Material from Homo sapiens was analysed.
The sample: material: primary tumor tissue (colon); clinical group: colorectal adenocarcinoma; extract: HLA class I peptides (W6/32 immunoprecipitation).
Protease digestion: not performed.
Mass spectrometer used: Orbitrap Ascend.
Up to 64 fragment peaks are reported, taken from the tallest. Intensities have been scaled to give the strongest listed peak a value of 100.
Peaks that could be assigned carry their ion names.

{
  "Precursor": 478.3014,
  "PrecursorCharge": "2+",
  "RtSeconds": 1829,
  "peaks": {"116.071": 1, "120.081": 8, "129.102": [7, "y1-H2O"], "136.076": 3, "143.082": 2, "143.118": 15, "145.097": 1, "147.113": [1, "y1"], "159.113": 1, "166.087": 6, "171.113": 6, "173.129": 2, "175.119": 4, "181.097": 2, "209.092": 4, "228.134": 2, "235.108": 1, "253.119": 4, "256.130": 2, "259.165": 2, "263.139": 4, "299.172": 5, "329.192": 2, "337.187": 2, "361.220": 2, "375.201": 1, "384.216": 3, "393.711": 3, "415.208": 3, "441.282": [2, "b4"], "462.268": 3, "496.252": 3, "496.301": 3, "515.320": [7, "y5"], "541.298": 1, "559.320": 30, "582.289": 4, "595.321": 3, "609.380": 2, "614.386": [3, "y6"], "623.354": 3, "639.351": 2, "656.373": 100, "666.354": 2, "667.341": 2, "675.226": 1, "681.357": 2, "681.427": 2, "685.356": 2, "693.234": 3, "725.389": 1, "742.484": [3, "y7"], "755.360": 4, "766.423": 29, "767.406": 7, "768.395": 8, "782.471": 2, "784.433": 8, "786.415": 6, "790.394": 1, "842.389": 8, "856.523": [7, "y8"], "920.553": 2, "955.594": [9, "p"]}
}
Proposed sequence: VNKVPLTGK
Estimated confidence: 90%
Theoretical neutral mass: 954.5862 Da | Error: +2.1 ppm | Explained intensity: 10% | Cleavages seen: 5 of 8 | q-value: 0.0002 | Protein match: Transmembrane protein 263 (TMEM263, Q8WUH6) | Protein positions: 102-110 | Order taken from the database: P5-G8